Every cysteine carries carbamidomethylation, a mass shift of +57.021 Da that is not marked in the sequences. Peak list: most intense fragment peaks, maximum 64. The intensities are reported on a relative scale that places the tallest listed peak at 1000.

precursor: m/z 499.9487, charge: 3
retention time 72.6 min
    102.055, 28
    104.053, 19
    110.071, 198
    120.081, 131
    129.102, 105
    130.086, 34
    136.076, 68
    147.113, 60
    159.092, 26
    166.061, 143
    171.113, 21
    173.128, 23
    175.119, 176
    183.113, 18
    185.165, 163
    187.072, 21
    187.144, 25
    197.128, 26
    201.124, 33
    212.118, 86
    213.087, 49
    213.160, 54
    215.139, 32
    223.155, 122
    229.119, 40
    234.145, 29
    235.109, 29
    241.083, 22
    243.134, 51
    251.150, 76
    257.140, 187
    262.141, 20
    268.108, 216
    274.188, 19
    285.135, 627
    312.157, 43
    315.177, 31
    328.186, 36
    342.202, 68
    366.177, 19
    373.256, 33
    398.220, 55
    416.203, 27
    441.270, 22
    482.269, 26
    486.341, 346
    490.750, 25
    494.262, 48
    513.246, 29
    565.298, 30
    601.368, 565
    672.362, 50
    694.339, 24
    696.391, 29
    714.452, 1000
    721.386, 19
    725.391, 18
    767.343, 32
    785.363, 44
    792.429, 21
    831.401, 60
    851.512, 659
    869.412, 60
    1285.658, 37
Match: LVIEVLHEAPYSK
Estimated probability: 90%
Formula: C70H112N16O20
Calculated monoisotopic mass: 1496.8239 Da
Precursor mass error: +0.3 ppm
Matched intensity: 14%
Bonds covered: 7 of 12
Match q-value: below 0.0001
Order taken from the database: L1-V2, I3-L6, P10-Y11
Fragment matches: 102.055 (immonium E); 110.071 (immonium H); 129.102 (y1-H2O); 130.086 (y1-NH3); 136.076 (immonium Y); 147.113 (y1); 185.165 (a2); 213.160 (b2); 234.145 (y2); 416.203 (y7++); 494.262 (y4); 565.298 (y5); 694.339 (y6); 831.401 (y7)
Probably co-isolated: FHIDLVVR/2 at m/z 499.79, with 175.119 (y1); 274.188 (y2); 285.135 (b2); 373.256 (y3); 398.220 (b3); 486.341 (y4); 513.246 (b4); 601.368 (y5); 714.452 (y6); 851.512 (y7)

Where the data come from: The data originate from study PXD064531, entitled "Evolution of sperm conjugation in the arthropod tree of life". The protein sample was treated with trypsin for digestion. Instrument used: Orbitrap Fusion Lumos.